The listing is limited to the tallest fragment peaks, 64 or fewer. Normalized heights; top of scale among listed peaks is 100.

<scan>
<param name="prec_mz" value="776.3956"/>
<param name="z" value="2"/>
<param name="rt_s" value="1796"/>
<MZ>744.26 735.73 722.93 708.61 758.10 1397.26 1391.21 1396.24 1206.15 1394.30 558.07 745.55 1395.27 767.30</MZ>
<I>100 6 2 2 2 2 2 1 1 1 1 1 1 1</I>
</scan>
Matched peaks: none made
Candidate: [TMTpro]-NM[Oxidation]NANEVIGNR
Reliability: 60%

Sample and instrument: Material from Bacillus phage SPO1 was analysed. Conditions of this sample: material: phage-infected cell lysate; extract: soluble protein after heat treatment (PISA); multiplexed conditions: buffer control, 3′3′-cGAMP 200 µM, 3′3′-cGG 200 µM; heat gradient 48–58 °C. Protein cleavage by trypsin. How were the spectra acquired? On Orbitrap Eclipse, using CID. Fragment masses are of low resolution, good to about 0.5 m/z.